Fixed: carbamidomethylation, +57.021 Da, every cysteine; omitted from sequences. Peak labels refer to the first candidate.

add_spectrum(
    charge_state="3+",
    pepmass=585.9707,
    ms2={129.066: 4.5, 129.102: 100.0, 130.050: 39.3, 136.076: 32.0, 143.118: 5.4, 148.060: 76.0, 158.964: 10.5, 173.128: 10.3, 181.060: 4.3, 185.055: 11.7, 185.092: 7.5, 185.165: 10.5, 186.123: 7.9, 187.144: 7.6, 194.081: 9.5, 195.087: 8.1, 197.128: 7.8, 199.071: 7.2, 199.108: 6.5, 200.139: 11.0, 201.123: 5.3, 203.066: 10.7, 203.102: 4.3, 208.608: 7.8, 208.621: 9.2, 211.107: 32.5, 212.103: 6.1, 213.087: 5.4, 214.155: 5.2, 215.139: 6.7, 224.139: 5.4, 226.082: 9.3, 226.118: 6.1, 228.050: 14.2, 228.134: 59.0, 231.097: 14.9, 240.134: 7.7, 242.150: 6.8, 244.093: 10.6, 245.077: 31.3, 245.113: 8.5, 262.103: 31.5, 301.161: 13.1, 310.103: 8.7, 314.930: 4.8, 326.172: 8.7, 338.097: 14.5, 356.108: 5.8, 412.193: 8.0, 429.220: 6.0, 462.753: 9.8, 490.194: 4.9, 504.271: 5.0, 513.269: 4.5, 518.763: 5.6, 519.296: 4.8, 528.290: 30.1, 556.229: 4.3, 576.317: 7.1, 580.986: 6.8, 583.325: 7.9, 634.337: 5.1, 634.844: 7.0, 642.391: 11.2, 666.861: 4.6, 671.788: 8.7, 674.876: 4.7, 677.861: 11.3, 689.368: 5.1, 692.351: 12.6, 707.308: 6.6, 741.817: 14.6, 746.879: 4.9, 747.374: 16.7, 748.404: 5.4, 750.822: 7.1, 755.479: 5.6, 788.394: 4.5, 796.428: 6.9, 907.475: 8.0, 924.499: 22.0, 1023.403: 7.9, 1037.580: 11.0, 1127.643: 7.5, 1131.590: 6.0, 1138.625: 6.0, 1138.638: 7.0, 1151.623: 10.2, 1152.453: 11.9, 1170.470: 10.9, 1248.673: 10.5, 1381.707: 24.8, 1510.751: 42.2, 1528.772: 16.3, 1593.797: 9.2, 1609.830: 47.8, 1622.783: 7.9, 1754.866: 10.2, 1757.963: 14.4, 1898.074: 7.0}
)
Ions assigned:
148.060: y1+
262.103: y2+
1528.772: y14+
228.134: b2+
528.290: b5+
924.499: b9+
462.753: b9++
1151.623: b11+
576.317: b11++
130.050: y1-H2O+
244.093: y2-H2O+
245.077: y2-NH3+
1510.751: y14-H2O+
211.107: b2-NH3+
907.475: b9-NH3+
200.139: a2+
301.161: int GSR
429.220: int QGSR
Call: VQGSRPGKNVQLTENE
Est. probability: 0.90
Mods: none | Monoisotopic mass: 1754.8911 Da | Mass error: -0.5 ppm | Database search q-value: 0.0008 | Organism: Homo sapiens | Neutral mass: 1754.890 Da | Order taken from the database: V1-Q2, G3-R5, P6-N9, V10-Q11, L12-E14

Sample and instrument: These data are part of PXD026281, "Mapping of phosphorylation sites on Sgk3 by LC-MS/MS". Sampled organism(s): Homo sapiens. Recorded for this sample: strain: HEK 293T cells (expression host); material: purified recombinant Sgk3 protein; extract: GluC digest. Digestion protease: Glu-C. Instrument of acquisition: Q Exactive. Multiply charged fragments may be listed at their singly charged m/z, since the data were charge-deconvoluted.